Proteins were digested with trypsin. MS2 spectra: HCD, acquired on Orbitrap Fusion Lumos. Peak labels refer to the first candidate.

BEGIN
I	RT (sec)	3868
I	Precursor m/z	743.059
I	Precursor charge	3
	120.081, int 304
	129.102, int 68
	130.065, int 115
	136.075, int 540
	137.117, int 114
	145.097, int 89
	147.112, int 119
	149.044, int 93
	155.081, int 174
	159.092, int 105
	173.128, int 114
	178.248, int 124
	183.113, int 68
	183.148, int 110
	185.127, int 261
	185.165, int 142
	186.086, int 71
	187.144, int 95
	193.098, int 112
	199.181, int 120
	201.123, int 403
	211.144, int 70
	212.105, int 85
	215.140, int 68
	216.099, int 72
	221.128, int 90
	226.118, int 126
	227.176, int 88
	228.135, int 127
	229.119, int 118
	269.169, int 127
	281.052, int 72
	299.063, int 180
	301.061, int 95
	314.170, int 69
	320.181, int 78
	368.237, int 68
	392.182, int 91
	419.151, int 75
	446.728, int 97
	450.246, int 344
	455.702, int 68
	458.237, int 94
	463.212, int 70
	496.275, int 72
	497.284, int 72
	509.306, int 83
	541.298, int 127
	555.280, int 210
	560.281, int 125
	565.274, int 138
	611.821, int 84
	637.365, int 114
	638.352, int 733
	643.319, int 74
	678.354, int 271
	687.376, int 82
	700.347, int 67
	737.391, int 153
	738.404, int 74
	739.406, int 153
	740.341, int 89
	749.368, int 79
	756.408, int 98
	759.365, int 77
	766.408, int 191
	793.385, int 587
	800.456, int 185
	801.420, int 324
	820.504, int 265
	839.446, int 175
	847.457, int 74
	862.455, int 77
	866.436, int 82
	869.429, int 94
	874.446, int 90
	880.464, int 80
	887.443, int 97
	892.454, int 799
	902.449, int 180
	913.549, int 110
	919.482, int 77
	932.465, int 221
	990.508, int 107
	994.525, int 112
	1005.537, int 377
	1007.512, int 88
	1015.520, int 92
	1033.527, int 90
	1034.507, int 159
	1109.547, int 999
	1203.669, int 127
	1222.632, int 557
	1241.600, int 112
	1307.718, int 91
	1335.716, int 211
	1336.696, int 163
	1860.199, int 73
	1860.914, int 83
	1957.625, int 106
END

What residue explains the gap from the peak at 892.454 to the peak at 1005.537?
Gap 113.083: leucine or isoleucine (L/I), residue mass 113.084.

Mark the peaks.
b(9) (1109.547), y(7) (892.454), y(6) (793.385), b(10) (1222.632), y(8) (1005.537), y(3) (450.246), y(5) (678.354), y(1) (185.127), b(11) (1335.716), b(9)^2 (555.280), b(6) (766.408), p-17^3 (737.391), y(4) (565.274), b(5) (637.365), b(8) (994.525), y(7)^2 (446.728), a(11) (1307.718), y(7)-18 (874.446), b(10)^2 (611.821), b(4) (509.306), b(15)-18^2 (880.464)

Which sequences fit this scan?
1. TR(+10)LQQELDDLLVDLDHQR(+10) [0.99]

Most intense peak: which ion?
The ion b(9) accounts for m/z 1109.547: the first 9 residues (TRLQQELDD), charge 1+.

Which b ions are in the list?
b4, b5, b6, b8, b9, b10 and b11.

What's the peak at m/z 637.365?
The signal at m/z 637.365 corresponds to b(5), namely the first 5 residues (TRLQQ), charge 1+.